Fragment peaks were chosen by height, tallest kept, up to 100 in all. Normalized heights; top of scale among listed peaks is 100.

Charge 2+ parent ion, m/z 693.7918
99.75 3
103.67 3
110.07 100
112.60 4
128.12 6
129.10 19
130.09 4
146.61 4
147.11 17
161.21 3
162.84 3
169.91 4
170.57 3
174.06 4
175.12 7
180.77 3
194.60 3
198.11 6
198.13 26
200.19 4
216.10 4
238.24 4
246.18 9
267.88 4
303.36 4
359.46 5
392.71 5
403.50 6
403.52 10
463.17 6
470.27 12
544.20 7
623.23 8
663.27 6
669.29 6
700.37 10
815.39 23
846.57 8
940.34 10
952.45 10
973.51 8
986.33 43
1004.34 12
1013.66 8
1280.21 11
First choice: (ac)-MM(ox)NHDTESHVK
Estimated probability: 0.80
Other possibilities: (ac)-M(ox)MNHDTESHVK, 0.15
Neutral mass: 1385.569 Da
Matched peaks for the leading candidate: 147.11 [y1+]; 246.18 [y2+]; 470.27 [y4+]; 700.37 [y6+]; 815.39 [y7+]; 952.45 [y8+]; 174.06 [b1+]; 1004.34 [b8+]; 129.10 [y1-H2O+]; 130.09 [y1-NH3+]; 623.23 [b5-CH4SO+]; 940.34 [b8-CH4SO+]; 986.33 [b8-H2O+]; 110.07 [imm. H]

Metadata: Organism(s): Schistosoma mansoni. Experimental condition: material: esophageal fragment of adult worm; time: adult, 45 days after mouse infection. The protease used was trypsin. Recorded on Q Exactive HF.